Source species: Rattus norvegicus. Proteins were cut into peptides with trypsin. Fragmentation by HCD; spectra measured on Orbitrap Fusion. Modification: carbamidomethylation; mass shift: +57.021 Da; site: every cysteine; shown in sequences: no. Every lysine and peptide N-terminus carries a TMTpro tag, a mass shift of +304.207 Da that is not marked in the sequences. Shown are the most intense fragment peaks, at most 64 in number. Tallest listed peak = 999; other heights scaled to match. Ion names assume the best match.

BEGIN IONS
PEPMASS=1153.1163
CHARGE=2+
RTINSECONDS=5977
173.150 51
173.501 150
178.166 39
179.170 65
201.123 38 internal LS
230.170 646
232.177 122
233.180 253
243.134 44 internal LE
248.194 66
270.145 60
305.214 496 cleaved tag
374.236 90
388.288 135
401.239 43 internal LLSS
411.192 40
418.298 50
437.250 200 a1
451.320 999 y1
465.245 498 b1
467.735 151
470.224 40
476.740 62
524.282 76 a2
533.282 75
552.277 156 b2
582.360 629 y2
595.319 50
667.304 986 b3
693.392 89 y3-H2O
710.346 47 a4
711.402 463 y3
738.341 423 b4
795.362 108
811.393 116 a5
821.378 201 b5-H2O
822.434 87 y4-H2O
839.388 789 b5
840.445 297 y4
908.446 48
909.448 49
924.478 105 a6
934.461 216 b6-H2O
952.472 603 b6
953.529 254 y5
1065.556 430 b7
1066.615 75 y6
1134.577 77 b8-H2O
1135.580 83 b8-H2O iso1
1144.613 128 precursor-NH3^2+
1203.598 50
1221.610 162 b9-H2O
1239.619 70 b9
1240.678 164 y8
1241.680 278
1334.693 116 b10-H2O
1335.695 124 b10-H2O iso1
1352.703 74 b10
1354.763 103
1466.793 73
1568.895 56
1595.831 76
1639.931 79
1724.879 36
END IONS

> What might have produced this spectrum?
  CSDATLLSSLLEEMK (confidence 99%)

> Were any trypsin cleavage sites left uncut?
There are none.

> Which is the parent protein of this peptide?
AP-3 complex subunit delta-1 (Ap3d1, F7F0K5), residues 1184 to 1198.

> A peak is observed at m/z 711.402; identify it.
The peak at m/z 711.402 is y3: the last 3 residues (EMK), charge 1+.